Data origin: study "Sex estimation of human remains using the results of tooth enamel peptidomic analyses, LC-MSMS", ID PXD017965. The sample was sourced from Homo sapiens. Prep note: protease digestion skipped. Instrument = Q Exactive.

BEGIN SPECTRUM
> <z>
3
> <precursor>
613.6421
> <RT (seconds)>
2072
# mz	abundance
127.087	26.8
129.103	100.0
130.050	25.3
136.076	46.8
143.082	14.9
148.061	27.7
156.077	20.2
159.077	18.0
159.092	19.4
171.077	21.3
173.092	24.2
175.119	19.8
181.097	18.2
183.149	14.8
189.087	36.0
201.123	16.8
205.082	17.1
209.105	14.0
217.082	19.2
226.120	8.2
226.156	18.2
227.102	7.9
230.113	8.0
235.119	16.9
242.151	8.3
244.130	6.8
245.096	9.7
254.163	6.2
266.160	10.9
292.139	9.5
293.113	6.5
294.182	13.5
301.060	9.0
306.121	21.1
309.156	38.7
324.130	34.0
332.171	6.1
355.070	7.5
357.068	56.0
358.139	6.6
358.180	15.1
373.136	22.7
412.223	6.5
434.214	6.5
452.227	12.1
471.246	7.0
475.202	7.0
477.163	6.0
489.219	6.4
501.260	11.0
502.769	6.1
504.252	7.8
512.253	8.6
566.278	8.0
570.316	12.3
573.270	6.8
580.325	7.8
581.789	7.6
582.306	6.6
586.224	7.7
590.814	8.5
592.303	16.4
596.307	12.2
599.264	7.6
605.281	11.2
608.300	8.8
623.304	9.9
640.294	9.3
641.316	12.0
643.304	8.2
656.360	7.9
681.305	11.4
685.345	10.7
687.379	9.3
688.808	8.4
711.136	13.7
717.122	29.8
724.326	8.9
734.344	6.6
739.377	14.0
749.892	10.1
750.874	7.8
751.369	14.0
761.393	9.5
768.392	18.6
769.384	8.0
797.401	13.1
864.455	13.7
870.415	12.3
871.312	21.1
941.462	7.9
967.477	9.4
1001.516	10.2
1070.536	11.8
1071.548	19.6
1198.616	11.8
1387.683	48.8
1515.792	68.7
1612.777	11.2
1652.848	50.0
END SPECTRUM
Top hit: DAHKSEVAHRFKDLGE (99%)
Elemental formula: C79H123N25O26
Theoretical neutral mass: 1837.9071 Da
Precursor error: -1.4 ppm
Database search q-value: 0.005
From protein: Albumin (ALB, P02768)
Residues: 25-40
Precursor neutral mass: 1837.904 Da
Stretches of unproven order: D1-A2, S5-A8, R10-L14
Assigned peaks: 1515.792: y13, 1652.848: y14, 1387.683: y12, 324.130: b3, 148.061: y1, 130.050: y1-18, 306.121: b3-18, 159.077: a2, 205.082: y2, 864.455: y7, 452.227: b4, 501.260: y8^2, 685.345: y12-18^2, 1001.516: y8, 749.892: y13-17^2, 434.214: b4-18